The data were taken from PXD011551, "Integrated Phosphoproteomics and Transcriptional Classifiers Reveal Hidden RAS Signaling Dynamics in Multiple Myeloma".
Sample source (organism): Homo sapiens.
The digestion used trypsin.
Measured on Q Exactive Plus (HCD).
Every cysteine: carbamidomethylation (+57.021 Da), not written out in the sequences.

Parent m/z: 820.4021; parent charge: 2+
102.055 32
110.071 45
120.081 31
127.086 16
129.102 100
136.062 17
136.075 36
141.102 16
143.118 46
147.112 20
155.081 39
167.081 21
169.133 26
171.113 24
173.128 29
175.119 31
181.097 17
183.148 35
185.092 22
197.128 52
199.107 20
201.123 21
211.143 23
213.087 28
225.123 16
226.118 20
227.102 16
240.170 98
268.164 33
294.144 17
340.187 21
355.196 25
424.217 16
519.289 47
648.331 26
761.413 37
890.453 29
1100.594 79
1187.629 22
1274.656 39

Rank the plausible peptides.
AT[Phospho]ISSPLELEGTVSR
Chance of being right: 98%

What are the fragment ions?
E immonium at 102.055; b2-H3PO4 at 155.081; y1 at 175.119; b3-H3PO4 at 268.164; int. PLE at 340.187; b4-H3PO4 at 355.196; y5 at 519.289; y6 at 648.331; y7 at 761.413; y8 at 890.453; y10 at 1100.594; y11 at 1187.629; y12 at 1274.656

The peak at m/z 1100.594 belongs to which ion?
The ion observed at m/z 1100.594 is y10. It represents the last 10 residues (PLELEGTVSR), charge 1+.

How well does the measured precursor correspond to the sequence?
+1.9 ppm, based on a calculated m/z of 820.4006.

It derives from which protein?
BLOC-1-related complex subunit 6 (BORCS6, Q96GS4), residues 195 to 209.